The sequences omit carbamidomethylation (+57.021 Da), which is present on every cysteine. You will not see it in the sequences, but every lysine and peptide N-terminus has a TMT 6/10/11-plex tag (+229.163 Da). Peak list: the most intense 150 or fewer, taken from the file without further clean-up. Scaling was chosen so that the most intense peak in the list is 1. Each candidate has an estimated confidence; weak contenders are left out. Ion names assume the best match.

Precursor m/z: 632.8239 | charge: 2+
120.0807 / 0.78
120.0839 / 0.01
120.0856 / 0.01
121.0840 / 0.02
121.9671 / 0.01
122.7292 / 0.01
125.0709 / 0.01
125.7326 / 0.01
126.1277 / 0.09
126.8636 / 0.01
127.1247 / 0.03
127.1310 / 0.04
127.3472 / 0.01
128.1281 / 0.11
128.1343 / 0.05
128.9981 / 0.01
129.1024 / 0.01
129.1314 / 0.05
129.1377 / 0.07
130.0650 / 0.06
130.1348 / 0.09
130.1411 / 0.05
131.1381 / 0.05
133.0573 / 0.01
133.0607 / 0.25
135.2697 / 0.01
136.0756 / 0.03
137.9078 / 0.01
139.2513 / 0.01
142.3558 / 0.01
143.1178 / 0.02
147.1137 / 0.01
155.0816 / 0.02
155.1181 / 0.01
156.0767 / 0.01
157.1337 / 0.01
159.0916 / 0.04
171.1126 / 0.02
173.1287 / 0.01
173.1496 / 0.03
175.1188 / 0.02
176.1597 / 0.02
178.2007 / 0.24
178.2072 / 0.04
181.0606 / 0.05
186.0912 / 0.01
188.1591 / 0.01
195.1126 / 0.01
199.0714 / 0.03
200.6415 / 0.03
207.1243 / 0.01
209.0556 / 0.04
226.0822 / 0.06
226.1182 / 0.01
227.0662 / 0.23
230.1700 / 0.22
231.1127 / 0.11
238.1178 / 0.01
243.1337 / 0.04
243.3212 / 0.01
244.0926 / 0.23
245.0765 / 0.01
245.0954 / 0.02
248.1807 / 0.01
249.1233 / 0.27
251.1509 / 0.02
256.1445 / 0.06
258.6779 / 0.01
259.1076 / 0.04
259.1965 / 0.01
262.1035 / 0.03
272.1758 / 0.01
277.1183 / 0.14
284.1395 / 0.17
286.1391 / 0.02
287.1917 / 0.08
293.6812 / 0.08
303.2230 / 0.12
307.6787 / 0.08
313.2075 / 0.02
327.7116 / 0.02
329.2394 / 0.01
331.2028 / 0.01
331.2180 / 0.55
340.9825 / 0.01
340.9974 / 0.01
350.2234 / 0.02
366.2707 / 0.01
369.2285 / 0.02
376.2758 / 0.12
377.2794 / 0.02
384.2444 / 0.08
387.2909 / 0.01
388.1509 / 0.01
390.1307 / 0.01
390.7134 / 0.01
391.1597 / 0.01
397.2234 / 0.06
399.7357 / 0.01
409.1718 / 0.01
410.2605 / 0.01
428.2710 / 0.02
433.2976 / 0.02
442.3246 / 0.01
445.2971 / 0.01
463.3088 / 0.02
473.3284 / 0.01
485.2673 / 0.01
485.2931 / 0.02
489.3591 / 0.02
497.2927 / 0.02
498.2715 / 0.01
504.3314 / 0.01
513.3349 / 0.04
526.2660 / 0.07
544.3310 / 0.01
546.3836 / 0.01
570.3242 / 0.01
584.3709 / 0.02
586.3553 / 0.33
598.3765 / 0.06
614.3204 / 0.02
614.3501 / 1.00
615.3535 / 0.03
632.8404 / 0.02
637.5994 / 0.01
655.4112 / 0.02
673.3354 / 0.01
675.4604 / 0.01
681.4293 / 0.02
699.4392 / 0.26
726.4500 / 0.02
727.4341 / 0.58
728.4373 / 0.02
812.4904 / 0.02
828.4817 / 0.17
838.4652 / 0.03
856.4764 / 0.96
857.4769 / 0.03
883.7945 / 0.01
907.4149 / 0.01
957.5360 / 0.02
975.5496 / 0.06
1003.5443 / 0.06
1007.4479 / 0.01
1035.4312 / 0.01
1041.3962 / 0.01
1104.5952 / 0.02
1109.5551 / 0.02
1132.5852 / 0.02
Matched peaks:
* 133.0607 = y1
* 262.1035 = y2
* 409.1718 = y3
* 331.2180 = b1
* 428.2710 = b2
* 614.3501 = b3
* 727.4341 = b4
* 856.4764 = b5
* 1003.5443 = b6
* 1132.5852 = b7
* 244.0926 = y2-18
* 245.0765 = y2-17
* 391.1597 = y3-18
* 410.2605 = b2-18
* 838.4652 = b5-18
* 303.2230 = a1
* 586.3553 = a3
* 699.4392 = a4
* 828.4817 = a5
* 975.5496 = a6
* 1104.5952 = a7
* 243.1337 = int(IE)
* 249.1233 = int(EF-28)
* 256.1445 = int(PW-28)
* 259.1076 = int(EF-18)
* 277.1183 = int(EF)
* 284.1395 = int(PW)
* 397.2234 = int(PWI)
* 526.2660 = int(PWIE)
* 673.3354 = int(PWIEF)
* 120.0807 = immonium F
* 159.0916 = immonium W
* 230.1700 = tag ion
* 126.1277 = reporter ion
* 127.1247 = reporter ion
* 127.1310 = reporter ion
* 128.1281 = reporter ion
* 128.1343 = reporter ion
* 129.1314 = reporter ion
* 129.1377 = reporter ion
* 130.1348 = reporter ion
* 130.1411 = reporter ion
* 131.1381 = reporter ion
* 121.0840 = immonium F+i
* 245.0954 = y2-18+i
* 615.3535 = b3+i
* 728.4373 = b4+i
* 857.4769 = b5+i
Sequence: TPWIEFEN
Match confidence: 0.99
Error: -0.5 ppm
Matched intensity: 74%
Bond coverage: 7 of 7
Measured neutral mass: 1263.633 Da
Peptide ends: one end was not made by the enzyme
Stretches of unproven order: none

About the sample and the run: Organism of origin: Mus musculus. Experimental condition: run type: fraction series; material: liver; genotype: Hlcs floxed; time: 24 h fasted; tmt mix: eGFP-injected control and iCre-injected Hlcs liver knockout; fraction: 2. The digesting enzyme was trypsin. Measured on Orbitrap Fusion Lumos (HCD).